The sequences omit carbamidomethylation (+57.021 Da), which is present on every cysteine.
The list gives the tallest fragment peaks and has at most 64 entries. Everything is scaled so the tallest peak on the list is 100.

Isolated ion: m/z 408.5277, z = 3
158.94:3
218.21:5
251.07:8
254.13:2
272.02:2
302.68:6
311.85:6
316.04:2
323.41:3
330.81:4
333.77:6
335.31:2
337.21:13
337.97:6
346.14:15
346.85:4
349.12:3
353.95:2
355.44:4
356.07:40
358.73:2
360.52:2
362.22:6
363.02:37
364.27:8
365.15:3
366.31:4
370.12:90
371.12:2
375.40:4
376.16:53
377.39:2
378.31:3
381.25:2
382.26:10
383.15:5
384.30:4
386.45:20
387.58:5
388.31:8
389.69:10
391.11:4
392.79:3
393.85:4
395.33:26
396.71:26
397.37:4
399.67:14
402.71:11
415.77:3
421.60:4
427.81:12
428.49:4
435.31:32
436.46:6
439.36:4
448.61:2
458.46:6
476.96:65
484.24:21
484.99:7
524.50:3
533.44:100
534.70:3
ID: GTLGRHS[Phospho]PYR
Confidence: 0.99
Modified residues: phosphorylation on S7; Elemental formula: C49H79N18O17P; Calculated monoisotopic mass: 1222.5608 Da; Precursor mass error: +0.4 ppm; Intensity explained: 64%; Cleavages seen: 5 of 9; Species: Mus musculus; Precursor neutral mass: 1222.561 Da; Residues the ladder does not order: G4-R5, H6-S7, P8-R10
Labelled peaks:
158.94:3 "?"
218.21:5 "?"
251.07:8 "?"
254.13:2 "?"
272.02:2 "?"
302.68:6 "?"
311.85:6 "?"
316.04:2 "?"
323.41:3 "?"
330.81:4 "?"
333.77:6 "?"
335.31:2 "?"
337.21:13 "?"
337.97:6 "?"
346.14:15 "b7-H3PO4 2+"
346.85:4 "?"
349.12:3 "?"
353.95:2 "?"
355.44:4 "?"
356.07:40 "y8 3+"
358.73:2 "?"
360.52:2 "?"
362.22:6 "?"
363.02:37 "?"
364.27:8 "?"
365.15:3 "?"
366.31:4 "?"
370.12:90 "y5 2+"
371.12:2 "?"
375.40:4 "?"
376.16:53 "prec-H3PO4 3+"
377.39:2 "?"
378.31:3 "?"
381.25:2 "?"
382.26:10 "?"
383.15:5 "?"
384.30:4 "?"
386.45:20 "b7-H2O 2+"
387.58:5 "?"
388.31:8 "?"
389.69:10 "y9 3+"
391.11:4 "?"
392.79:3 "?"
393.85:4 "?"
395.33:26 "b7 2+"
396.71:26 "?"
397.37:4 "?"
399.67:14 "?"
402.71:11 "prec-H2O 3+"
415.77:3 "?"
421.60:4 "?"
427.81:12 "y7-H3PO4 2+"
428.49:4 "?"
435.31:32 "y3"
436.46:6 "y3 isotope"
439.36:4 "?"
448.61:2 "?"
458.46:6 "?"
476.96:65 "y7 2+"
484.24:21 "y8-H3PO4 2+"
484.99:7 "?"
524.50:3 "?"
533.44:100 "y8 2+"
534.70:3 "?"

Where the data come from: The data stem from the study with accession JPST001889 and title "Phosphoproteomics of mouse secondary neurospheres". The sample originates from Mus musculus. Sample conditions: material: secondary neurospheres (neural stem cells). enzyme=trypsin. Source instrument: LTQ Orbitrap. The fragment scans are low resolution (about ±0.5 m/z).